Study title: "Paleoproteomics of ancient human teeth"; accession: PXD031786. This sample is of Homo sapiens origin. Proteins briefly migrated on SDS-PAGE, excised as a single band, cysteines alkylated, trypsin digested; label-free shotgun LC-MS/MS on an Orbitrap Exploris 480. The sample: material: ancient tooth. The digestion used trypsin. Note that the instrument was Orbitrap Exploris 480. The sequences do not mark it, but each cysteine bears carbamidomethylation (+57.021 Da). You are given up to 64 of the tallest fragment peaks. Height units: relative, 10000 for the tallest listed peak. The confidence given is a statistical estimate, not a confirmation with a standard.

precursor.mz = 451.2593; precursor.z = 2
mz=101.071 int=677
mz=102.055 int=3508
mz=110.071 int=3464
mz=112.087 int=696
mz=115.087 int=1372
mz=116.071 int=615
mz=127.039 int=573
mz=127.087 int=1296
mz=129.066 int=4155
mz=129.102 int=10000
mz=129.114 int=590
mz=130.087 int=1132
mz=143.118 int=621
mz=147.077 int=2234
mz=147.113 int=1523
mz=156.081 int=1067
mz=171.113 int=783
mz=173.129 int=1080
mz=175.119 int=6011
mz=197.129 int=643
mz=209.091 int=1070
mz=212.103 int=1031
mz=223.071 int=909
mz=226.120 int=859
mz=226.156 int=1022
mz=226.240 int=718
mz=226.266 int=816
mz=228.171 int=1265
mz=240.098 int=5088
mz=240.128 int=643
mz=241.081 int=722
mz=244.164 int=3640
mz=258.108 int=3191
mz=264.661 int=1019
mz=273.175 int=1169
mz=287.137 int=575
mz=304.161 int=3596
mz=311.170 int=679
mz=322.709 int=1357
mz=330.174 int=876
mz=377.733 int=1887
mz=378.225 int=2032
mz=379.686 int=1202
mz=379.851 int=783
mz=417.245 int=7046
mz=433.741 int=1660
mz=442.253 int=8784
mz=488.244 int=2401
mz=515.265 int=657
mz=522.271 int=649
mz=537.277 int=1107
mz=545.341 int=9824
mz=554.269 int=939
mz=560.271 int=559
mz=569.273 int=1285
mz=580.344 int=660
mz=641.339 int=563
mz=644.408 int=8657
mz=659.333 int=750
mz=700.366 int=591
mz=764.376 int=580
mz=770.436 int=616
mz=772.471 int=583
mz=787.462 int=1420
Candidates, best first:
#1 EQVKIER, 99%
PTMs: none | Precursor error: +1.3 ppm | Explained intensity: 54% | Protein match: Insulin-like growth factor-binding protein 5 (IGFBP5, P24593) | Neutral mass: 900.504 Da | Residues the ladder does not order: none
Interpreted peaks:
- y4, 545.341
- precursor-H2O 2+, 442.253
- y5, 644.408
- y3, 417.245
- y1, 175.119
- b2-H2O, 240.098
- y2, 304.161
- a1, 102.055
- b2, 258.108
- y6-NH3 2+, 378.225
- y6-H2O 2+, 377.733
- y5 2+, 322.709
- internal VK, 228.171
- y4 2+, 273.175
- y4-NH3 2+, 264.661
- b2-NH3, 241.081
- imm. R-NH3, 112.087
- imm. Q, 101.071
- b5-H2O, 580.344
- imm. R, 129.114
- y6, 772.471
- y2-NH3, 287.137